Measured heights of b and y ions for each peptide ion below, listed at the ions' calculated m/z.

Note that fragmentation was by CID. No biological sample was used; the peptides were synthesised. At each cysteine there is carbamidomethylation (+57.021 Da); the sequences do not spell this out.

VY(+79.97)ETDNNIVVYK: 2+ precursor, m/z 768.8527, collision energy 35
1. 310.176(680) [y2+]
2. 343.105(600) [b2+]
3. 409.245(820) [y3+]
4. 472.148(530) [b3+]
5. 482.759(20) [y8++]
6. 508.313(860) [y4+]
7. 533.282(20) [y9++]
8. 573.196(240) [b4+]
9. 597.804(30) [y10++]
10. 621.397(210) [y5+]
11. 688.223(320) [b5+]
12. 719.319(630) [y11++]
13. 735.440(220) [y6+]
14. 802.266(120) [b6+]
15. 849.483(420) [y7+]
16. 916.308(130) [b7+]
17. 964.510(570) [y8+]
18. 1029.392(550) [b8+]
19. 1065.557(1000) [y9+]
20. 1128.461(510) [b9+]
21. 1194.600(960) [y10+]
22. 1227.529(710) [b10+]
23. 1390.593(380) [b11+]
24. 1437.630(50) [y11+]

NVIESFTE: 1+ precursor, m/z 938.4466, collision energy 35
1. 327.203(96) [b3+]
2. 396.177(36) [y3+]
3. 456.245(253) [b4+]
4. 483.209(72) [y4+]
5. 543.277(639) [b5+]
6. 612.251(325) [y5+]
7. 690.346(675) [b6+]
8. 725.335(446) [y6+]
9. 791.393(1000) [b7+]
10. 824.404(24) [y7+]

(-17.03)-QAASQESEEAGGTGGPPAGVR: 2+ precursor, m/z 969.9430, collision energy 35
1. 331.209(160) [y3+]
2. 341.146(30) [b4+]
3. 402.246(20) [y4+]
4. 463.246(10) [y11++]
5. 469.204(50) [b5+]
6. 498.765(10) [y12++]
7. 499.299(50) [y5+]
8. 563.286(20) [y13++]
9. 596.352(1000) [y6+]
10. 598.247(410) [b6+]
11. 627.807(30) [y14++]
12. 653.373(390) [y7+]
13. 671.323(20) [y15++]
14. 685.279(130) [b7+]
15. 710.394(790) [y8+]
16. 735.845(30) [y16++]
17. 799.874(80) [y17++]
18. 811.442(230) [y9+]
19. 814.321(100) [b8+]
20. 843.390(200) [y18++]
21. 868.464(330) [y10+]
22. 878.908(70) [y19++]
23. 914.427(30) [y20++]
24. 925.485(900) [y11+]
25. 943.364(390) [b9+]
26. 996.522(450) [y12+]
27. 1014.401(430) [b10+]
28. 1071.422(230) [b11+]
29. 1125.565(220) [y13+]
30. 1128.444(150) [b12+]
31. 1229.492(440) [b13+]
32. 1254.607(90) [y14+]
33. 1286.513(40) [b14+]
34. 1341.639(140) [y15+]
35. 1343.535(370) [b15+]
36. 1470.682(60) [y16+]
37. 1608.677(140) [b18+]
38. 1665.699(20) [b19+]
39. 1764.767(90) [b20+]